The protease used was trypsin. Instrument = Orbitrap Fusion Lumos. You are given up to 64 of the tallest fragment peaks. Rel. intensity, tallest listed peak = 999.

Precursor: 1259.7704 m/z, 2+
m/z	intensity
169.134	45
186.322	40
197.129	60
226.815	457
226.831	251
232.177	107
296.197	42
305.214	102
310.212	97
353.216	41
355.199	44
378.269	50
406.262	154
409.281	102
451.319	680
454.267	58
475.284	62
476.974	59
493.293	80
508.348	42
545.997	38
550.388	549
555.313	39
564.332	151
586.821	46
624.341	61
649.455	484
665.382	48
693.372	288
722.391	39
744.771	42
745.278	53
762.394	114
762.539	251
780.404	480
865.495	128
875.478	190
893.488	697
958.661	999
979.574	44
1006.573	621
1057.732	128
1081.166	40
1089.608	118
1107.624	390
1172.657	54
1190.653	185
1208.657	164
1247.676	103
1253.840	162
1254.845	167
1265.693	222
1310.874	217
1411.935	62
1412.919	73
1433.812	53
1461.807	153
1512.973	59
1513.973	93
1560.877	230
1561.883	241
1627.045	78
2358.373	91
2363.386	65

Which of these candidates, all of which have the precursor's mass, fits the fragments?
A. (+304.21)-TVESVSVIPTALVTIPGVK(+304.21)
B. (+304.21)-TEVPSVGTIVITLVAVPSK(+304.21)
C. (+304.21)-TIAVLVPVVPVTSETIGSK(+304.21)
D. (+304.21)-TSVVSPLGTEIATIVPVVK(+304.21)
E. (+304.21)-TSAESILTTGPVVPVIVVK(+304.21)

Final answer: E, (+304.21)-TSAESILTTGPVVPVIVVK(+304.21).

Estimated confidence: 99%
Identified fragments:
* 169.134 = internal-PV-CO
* 197.129 = internal-PV
* 296.197 = internal-PVV
* 305.214 = whole tag
* 310.212 = internal-PVI
* 353.216 = internal-GPVV
* 355.199 = internal-TGPV
* 378.269 = a1
* 406.262 = b1
* 409.281 = internal-VPVI
* 451.319 = y1
* 475.284 = b2-H2O
* 493.293 = b2
* 508.348 = internal-PVIVV
* 550.388 = y2
* 564.332 = b3
* 649.455 = y3
* 665.382 = a4
* 693.372 = b4
* 762.394 = b5-H2O
* 762.539 = y4
* 780.404 = b5
* 865.495 = a6
* 875.478 = b6-H2O
* 893.488 = b6
* 958.661 = y6
* 1006.573 = b7
* 1057.732 = y7
* 1089.608 = b8-H2O
* 1107.624 = b8
* 1190.653 = b9-H2O
* 1208.657 = b9
* 1247.676 = b10-H2O
* 1253.840 = y9
* 1254.845 = y9 M+1
* 1265.693 = b10
* 1310.874 = y10
* 1433.812 = a12
* 1461.807 = b12
* 1512.973 = y12
* 1513.973 = y12 M+1
* 1560.877 = b13
* 1561.883 = b13 M+1